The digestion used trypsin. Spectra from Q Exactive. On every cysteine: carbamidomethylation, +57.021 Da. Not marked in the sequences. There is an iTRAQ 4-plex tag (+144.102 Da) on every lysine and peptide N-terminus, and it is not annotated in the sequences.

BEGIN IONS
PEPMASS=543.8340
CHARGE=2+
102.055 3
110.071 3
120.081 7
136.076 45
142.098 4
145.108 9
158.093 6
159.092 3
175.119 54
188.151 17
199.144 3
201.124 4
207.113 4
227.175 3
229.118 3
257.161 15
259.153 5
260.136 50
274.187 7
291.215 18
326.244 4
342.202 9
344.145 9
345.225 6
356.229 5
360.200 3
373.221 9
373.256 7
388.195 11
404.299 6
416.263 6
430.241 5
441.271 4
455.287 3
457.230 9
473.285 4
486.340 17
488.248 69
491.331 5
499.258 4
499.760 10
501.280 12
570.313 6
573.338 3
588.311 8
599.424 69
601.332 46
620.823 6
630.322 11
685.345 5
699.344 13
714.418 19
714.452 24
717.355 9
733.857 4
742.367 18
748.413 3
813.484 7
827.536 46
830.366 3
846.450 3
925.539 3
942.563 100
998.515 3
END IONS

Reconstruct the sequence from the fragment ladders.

The precursor at m/z 543.8340, charge 2+, has a neutral mass of 1085.653 Da.

Stepping through the y ions from the C-terminus, beginning from water plus a proton (19.018):
y1 175.119: +156.101 = R
y2 274.187: +99.068 = V
y3 373.256: +99.069 = V
y4 486.340: +113.084 = L/I
y5 599.424: +113.084 = L/I
y6 714.452: +115.028 = D
y7 827.536: +113.084 = L/I
Step from the final y ion to the whole peptide (MH+): 259.12 = D with the terminal +144.10

The b series goes from the N-terminus, and its starting value is a proton (1.007):
b1 260.136: +259.129 = D with the terminal +144.10
b2 373.221: +113.085 = L/I
b3 488.248: +115.027 = D
b4 601.332: +113.084 = L/I
b5 714.418: +113.086 = L/I
b6 813.484: +99.066 = V
Step from the final b ion to the whole peptide (MH+ - H2O): 255.17 = tentatively R + V, order unknown

Peptide: DIDILVVR | calculated mass: 1085.657 Da. The steps do not tell L from I, so the letters chosen there are not shown by the ladders.

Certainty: 0.99
Annotated peaks: {"145.108": "intact tag", "158.093": "y1-NH3", "175.119": "y1", "199.144": "int. VV", "201.124": "int. ID-CO", "227.175": "int. IL", "229.118": "int. ID", "257.161": "y2-NH3", "260.136": "b1", "274.187": "y2", "326.244": "int. ILV", "342.202": "int. IDI", "345.225": "a2", "356.229": "y3-NH3", "373.221": "b2", "373.256": "y3", "441.271": "int. DILV", "455.287": "int. IDIL", "486.340": "y4", "488.248": "b3", "573.338": "a4", "599.424": "y5", "601.332": "b4", "714.418": "b5", "714.452": "y6", "813.484": "b6", "827.536": "y7"}